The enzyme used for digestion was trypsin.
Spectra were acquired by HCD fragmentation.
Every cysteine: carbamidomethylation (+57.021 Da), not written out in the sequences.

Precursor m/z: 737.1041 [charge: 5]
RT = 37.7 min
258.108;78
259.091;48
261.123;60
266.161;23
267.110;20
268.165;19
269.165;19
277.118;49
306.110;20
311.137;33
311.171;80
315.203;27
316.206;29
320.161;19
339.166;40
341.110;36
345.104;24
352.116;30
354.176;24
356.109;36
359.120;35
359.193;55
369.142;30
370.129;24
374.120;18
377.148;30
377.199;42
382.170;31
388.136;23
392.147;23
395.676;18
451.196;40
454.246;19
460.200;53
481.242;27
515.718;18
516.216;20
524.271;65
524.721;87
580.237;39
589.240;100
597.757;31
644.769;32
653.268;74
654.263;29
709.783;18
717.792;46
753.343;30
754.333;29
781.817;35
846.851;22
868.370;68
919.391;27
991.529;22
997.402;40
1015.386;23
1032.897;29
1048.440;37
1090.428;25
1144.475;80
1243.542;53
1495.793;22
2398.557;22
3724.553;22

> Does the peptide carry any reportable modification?
Negative.

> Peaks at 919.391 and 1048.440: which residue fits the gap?
Taking the difference yields 129.049, in agreement with glutamate (E), residue mass 129.043.

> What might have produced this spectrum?
HKEHEEEEEQEQEEDENPYVFEDNDFETK - 0.99

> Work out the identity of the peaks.
377.199 is y3, 524.271 is y4, 753.343 is y6, 868.370 is y7, 997.402 is y8, 1144.475 is y9, 1243.542 is y10, 266.161 is b2, 395.676 is b6++, 919.391 is b7, 460.200 is b7++, 1048.440 is b8, 524.721 is b8++, 589.240 is b9++, 653.268 is b10++, 717.792 is b11++, 781.817 is b12++, 1032.897 is b16++, 359.193 is y3-H2O, 451.196 is b7-H2O++, 515.718 is b8-H2O++, 516.216 is b8-NH3++, 580.237 is b9-H2O++, 258.108 is int(EQ), 259.091 is int(EE), 261.123 is int(PY), 267.110 is int(EH), 277.118 is int(FE), 341.110 is int(DEN-H2O), 345.104 is int(DND), 356.109 is int(EED-H2O), 359.120 is int(DEN), 374.120 is int(EED), 377.148 is int(NDF), 388.136 is int(EEE), 392.147 is int(FED)

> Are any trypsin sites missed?
1, on the C-terminal side of K2.

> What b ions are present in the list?
b2, b6, b7, b8, b9, b10, b11, b12 and b16.